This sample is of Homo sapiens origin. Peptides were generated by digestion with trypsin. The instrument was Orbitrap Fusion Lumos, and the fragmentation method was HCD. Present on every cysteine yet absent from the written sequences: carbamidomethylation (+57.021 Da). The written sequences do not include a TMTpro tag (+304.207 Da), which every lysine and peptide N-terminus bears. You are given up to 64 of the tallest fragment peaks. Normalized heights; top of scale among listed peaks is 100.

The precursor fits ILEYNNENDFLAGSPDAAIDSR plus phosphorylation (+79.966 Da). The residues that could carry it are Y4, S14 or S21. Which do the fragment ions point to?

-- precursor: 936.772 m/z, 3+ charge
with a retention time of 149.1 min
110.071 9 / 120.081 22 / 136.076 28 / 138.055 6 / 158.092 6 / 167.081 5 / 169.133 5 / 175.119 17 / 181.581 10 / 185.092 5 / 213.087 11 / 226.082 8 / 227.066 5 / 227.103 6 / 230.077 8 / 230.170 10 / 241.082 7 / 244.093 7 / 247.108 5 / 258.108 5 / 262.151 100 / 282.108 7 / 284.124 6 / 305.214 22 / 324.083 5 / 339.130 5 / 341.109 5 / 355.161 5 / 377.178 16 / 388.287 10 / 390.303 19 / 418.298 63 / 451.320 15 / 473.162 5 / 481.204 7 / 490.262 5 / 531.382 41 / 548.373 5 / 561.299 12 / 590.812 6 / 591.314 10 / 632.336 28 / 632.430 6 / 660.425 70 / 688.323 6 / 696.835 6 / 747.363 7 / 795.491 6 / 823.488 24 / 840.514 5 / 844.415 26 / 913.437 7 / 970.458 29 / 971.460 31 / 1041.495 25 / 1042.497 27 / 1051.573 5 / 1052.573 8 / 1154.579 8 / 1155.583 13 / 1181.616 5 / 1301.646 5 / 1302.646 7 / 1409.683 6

Localized to S14: ILEYNNENDFLAGS[Phospho]PDAAIDSR. The observation of y2 at 262.151, y6 at 632.336 and y8 at 844.415 is consistent with S14 and inconsistent with S21. Supporting ion data: b4 at 823.488, b6 at 1051.573 and b9 at 1409.683. Fit: S14, not Y4.

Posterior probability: 99%
Peak identities:
175.119  y1
262.151  y2
377.178  y3
490.262  y4
561.299  y5
632.336  y6
747.363  y7
844.415  y8
418.298  b1
531.382  b2
660.425  b3
823.488  b4
1051.573  b6
1409.683  b9
158.092  y1-NH3
913.437  y9-H3PO4
970.458  y10-H3PO4
1041.495  y11-H3PO4
1154.579  y12-H3PO4
1301.646  y13-H3PO4
390.303  a1
632.430  a3
795.491  a4
185.092  int PD-CO
213.087  int PD
226.082  int NE-H2O
230.077  int ND
244.093  int NE
258.108  int DAA
284.124  int PDA
355.161  int PDAA
473.162  int NEND
120.081  immonium F
136.076  immonium Y
305.214  cleaved tag
971.460  y10-H3PO4 iso1
1042.497  y11-H3PO4 iso1
1302.646  y13-H3PO4 iso1